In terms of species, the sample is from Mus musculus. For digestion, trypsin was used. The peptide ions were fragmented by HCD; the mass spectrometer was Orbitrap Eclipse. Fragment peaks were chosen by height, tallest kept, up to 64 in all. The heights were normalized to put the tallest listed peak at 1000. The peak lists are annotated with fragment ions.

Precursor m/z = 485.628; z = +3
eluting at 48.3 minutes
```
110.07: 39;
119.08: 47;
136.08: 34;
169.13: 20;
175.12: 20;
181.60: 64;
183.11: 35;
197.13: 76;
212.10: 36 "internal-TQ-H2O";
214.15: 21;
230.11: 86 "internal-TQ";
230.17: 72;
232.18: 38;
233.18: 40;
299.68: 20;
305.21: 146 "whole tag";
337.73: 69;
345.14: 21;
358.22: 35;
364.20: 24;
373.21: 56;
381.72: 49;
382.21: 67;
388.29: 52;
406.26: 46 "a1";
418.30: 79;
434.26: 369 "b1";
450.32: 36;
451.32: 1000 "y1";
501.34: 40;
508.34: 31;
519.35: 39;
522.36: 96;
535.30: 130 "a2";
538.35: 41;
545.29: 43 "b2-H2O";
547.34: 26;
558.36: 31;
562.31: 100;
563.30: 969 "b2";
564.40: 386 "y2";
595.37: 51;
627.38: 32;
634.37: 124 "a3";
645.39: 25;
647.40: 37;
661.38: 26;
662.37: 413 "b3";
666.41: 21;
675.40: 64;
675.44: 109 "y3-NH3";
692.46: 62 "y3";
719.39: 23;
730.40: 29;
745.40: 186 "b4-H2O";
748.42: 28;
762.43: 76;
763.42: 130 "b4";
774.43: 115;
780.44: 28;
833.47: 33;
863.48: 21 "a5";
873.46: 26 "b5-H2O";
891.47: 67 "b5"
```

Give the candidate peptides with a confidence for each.
  [TMTpro]-EEVTQLK[TMTpro]: very high

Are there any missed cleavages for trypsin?
The peptide contains none.

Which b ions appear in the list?
b1, b2, b3, b4 and b5.

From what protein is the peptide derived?
Ribosome-binding protein 1 (Rrbp1, Q6ZPS0), residues 738 to 744.